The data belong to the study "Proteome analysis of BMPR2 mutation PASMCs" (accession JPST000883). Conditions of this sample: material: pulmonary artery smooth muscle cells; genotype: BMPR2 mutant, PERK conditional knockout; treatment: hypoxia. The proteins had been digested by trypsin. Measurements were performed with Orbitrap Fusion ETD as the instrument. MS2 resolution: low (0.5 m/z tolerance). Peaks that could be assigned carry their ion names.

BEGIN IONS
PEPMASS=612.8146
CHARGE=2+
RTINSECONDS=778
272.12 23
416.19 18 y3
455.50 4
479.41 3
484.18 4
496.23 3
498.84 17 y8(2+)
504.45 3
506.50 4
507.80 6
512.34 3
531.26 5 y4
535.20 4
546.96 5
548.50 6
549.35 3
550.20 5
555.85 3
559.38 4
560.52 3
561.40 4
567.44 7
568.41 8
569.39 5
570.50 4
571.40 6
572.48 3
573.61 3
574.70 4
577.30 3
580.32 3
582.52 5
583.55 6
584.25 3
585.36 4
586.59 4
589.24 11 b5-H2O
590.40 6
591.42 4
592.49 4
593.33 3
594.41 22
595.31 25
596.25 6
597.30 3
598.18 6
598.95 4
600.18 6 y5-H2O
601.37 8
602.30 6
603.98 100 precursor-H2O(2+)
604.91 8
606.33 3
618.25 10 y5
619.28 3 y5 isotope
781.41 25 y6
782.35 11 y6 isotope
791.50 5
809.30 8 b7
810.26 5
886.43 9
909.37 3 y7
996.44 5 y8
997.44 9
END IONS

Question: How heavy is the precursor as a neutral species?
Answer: A neutral mass of 1223.615 Da follows from (m/z − 1.00728) × 2.

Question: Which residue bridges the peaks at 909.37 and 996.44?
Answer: Gap of 87.07 observed, consistent with residue mass 87.03 for serine (S).

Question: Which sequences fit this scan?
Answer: EVSKYSDIQR, confident

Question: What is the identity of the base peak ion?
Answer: The ion observed at m/z 603.98 is precursor-H2O(2+). It represents the whole peptide after loss of water.

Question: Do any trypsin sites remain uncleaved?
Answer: 1, located after K4.